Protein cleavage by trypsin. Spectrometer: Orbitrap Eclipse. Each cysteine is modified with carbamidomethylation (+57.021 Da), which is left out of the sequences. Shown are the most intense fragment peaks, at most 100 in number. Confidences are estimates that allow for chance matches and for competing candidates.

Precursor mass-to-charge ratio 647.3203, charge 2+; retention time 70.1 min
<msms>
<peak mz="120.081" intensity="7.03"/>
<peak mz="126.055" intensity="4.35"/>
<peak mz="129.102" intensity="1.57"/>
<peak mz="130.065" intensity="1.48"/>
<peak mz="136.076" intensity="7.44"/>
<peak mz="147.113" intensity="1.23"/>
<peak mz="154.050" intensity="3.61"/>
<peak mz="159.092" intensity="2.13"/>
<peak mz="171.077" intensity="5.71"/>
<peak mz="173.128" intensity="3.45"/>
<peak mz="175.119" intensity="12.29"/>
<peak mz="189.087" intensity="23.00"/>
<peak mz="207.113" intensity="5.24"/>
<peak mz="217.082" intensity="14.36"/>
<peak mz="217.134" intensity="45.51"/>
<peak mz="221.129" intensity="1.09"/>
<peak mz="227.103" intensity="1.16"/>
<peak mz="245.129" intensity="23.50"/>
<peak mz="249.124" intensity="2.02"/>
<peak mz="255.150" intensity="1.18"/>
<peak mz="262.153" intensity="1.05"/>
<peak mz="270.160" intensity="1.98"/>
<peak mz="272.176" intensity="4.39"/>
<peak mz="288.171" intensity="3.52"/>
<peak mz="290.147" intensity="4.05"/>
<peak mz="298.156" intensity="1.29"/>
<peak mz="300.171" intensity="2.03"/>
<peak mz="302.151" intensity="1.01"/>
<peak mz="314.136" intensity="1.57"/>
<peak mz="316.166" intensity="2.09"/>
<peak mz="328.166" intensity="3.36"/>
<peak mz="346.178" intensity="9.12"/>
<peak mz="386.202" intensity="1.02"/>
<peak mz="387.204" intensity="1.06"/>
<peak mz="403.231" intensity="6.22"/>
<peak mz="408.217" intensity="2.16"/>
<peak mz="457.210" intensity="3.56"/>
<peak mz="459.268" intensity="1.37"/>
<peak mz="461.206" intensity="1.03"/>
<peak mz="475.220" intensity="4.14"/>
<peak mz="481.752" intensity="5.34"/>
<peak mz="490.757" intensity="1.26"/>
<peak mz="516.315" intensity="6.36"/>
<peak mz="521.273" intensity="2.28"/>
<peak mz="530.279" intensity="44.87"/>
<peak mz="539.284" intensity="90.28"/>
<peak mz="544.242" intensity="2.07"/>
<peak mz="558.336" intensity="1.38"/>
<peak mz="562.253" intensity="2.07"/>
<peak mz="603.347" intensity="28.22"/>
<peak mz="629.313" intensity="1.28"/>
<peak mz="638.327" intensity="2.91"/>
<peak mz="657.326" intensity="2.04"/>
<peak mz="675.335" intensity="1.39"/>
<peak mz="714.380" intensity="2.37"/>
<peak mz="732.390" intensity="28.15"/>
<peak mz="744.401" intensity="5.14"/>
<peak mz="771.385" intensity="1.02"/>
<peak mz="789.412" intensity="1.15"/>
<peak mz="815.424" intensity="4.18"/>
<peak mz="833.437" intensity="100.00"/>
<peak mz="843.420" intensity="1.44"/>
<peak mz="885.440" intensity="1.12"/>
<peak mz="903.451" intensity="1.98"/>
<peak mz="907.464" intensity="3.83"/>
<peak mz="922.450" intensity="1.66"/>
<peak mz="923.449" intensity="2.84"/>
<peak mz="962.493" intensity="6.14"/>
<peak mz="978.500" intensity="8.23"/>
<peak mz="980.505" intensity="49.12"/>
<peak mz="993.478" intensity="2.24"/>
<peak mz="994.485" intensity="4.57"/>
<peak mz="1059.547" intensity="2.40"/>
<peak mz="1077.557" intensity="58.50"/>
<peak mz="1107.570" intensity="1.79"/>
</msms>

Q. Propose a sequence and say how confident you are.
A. SEPFTESLLDR (prob. 0.99)

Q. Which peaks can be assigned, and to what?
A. 175.119 [y1] | 290.147 [y2] | 403.231 [y3] | 516.315 [y4] | 603.347 [y5] | 732.390 [y6] | 833.437 [y7] | 980.505 [y8] | 490.757 [y8(2+)] | 1077.557 [y9] | 539.284 [y9(2+)] | 217.082 [b2] | 314.136 [b3] | 461.206 [b4] | 562.253 [b5] | 386.202 [y3-17] | 714.380 [y6-18] | 815.424 [y7-18] | 408.217 [y7-18(2+)] | 962.493 [y8-18] | 481.752 [y8-18(2+)] | 1059.547 [y9-18] | 530.279 [y9-18(2+)] | 544.242 [b5-18] | 189.087 [a2] | 217.134 [internal PF-28] | 221.129 [internal FT-28] | 227.103 [internal EP] | 245.129 [internal PF] | 249.124 [internal FT] | 328.166 [internal PFT-18] | 346.178 [internal PFT] | 475.220 [internal EPFT] | 675.335 [internal PFTESL] | 120.081 [imm F]